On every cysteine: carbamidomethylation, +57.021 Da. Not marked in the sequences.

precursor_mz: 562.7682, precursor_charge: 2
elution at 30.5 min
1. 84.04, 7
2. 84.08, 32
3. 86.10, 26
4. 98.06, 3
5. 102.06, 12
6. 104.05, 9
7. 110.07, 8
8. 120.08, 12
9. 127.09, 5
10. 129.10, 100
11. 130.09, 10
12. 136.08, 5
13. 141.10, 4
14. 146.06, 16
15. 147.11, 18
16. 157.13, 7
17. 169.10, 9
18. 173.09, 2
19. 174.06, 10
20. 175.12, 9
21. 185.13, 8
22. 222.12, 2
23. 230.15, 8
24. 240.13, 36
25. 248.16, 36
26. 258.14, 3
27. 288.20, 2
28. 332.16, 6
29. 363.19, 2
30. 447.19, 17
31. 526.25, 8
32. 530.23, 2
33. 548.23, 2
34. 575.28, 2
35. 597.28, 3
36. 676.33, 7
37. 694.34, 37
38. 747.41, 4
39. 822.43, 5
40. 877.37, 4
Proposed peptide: (+42.01)-MEKPAYDTK
Chance of being right: 99%
PTMs: acetylation on the N-terminus
Formula: C49H77N11O17S
Theoretical neutral mass: 1123.5220 Da
Matched intensity: 71%
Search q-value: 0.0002
Protein: Uncharacterized protein (DPMN_108409, A0A9D4K8Q1)
Observed mass: 1123.522 Da
Residues whose order the peaks leave open: none
Annotation: y1-18 at 129.10; y6 at 694.34; y2 at 248.16; imm K-17 at 84.08; y1 at 147.11; int. PAYD at 447.19; a1 at 146.06; imm E at 102.06; y1-17 at 130.09; b1 at 174.06; imm M at 104.05; y2-18 at 230.15; y4 at 526.25; imm E-18 at 84.04; y6-18 at 676.33; int. PAY at 332.16; imm Y at 136.08; y7 at 822.43; b7 at 877.37; y5 at 597.28; y3 at 363.19; int. PAYDT at 548.23

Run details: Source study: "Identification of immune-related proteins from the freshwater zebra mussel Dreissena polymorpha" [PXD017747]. Organism: Dreissena polymorpha. Cleaved with trypsin. Data were collected on Q Exactive HF.